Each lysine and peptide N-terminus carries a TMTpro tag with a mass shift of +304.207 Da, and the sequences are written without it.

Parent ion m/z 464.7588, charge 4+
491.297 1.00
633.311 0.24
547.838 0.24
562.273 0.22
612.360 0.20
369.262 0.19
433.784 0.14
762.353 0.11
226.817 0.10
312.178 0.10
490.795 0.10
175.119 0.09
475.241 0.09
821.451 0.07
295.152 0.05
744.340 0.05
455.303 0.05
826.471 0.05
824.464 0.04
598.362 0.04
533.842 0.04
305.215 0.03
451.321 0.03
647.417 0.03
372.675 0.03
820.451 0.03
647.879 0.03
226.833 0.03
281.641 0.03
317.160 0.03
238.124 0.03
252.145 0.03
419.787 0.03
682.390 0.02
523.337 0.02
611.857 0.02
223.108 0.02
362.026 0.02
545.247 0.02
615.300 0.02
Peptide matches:
1) KEDLEASYHR - very high
Modified residues: only the fixed ones; Formula: C69[13C]14H132N18[15N]4O25; Error: -1.3 ppm; Explained intensity: 80%; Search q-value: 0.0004; From protein: beta-N-acetylhexosaminidase (bglX2, Q6MRE1); Position in protein: 313-322; Residues whose order the peaks leave open: none
Fragment matches: 175.119 = y1, 238.124 = y3^2, 281.641 = y4^2, 295.152 = y2-NH3, 305.215 = cleaved tag, 312.178 = y2, 317.160 = y5^2, 369.262 = b1^2, 372.675 = y6-H2O^2, 433.784 = b2^2, 475.241 = y3, 491.297 = b3^2, 545.247 = y4-NH3, 547.838 = b4^2, 562.273 = y4, 612.360 = b5^2, 615.300 = y5-H2O, 633.311 = y5, 647.879 = b6^2, 682.390 = b7-H2O^2, 744.340 = y6-H2O, 762.353 = y6

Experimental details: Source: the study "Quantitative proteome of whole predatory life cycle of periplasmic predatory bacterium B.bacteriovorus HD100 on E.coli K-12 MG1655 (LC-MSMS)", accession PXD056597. Sample origin: Bdellovibrio bacteriovorus HD100. Conditions of this sample: strain: HD100 and K-12 MG1655; material: cell pellet; genotype: wild type; medium: Ca/HEPES buffer. Peptides were produced with trypsin as the protease. Mass spectrometer: Orbitrap Fusion Lumos.